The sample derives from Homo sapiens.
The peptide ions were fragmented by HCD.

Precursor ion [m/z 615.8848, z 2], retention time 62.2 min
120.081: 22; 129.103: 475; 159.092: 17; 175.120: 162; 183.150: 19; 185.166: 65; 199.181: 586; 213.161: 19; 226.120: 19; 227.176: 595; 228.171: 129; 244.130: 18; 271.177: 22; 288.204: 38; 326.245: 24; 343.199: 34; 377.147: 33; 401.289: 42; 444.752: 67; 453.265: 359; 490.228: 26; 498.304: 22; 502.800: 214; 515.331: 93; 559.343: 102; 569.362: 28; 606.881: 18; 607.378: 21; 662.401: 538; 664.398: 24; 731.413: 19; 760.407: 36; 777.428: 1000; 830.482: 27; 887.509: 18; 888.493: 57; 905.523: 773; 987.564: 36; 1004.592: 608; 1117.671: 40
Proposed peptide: LLVKDFNLLR
ID confidence: 99%
Molecular formula: C58H99N15O14
Precursor error: +4.4 ppm
Share of listed intensity explained: 91%
Source protein: Beta-glucuronidase (GUSB, P08236)
Taxon: Homo sapiens
Stretches of unproven order: none
Fragment annotation: 120.081 [Imm-F]; 175.120 [y1]; 185.166 [internal-LV-CO]; 199.181 [a2]; 213.161 [internal-LV]; 227.176 [b2]; 228.171 [internal-VK]; 244.130 [internal-KD]; 271.177 [y2-NH3]; 288.204 [y2]; 326.245 [b3]; 343.199 [internal-VKD]; 377.147 [internal-DFN]; 401.289 [y3]; 444.752 [y7-NH3++]; 453.265 [y7++]; 490.228 [internal-DFNL]; 498.304 [y4-NH3]; 502.800 [y8++]; 515.331 [y4]; 559.343 [y9++]; 569.362 [b5]; 606.881 [precursor-H2O++]; 607.378 [precursor-H2O++ iso1]; 662.401 [y5]; 760.407 [y6-NH3]; 777.428 [y6]; 830.482 [b7]; 887.509 [y7-H2O]; 888.493 [y7-NH3]; 905.523 [y7]; 987.564 [y8-NH3]; 1004.592 [y8]; 1117.671 [y9]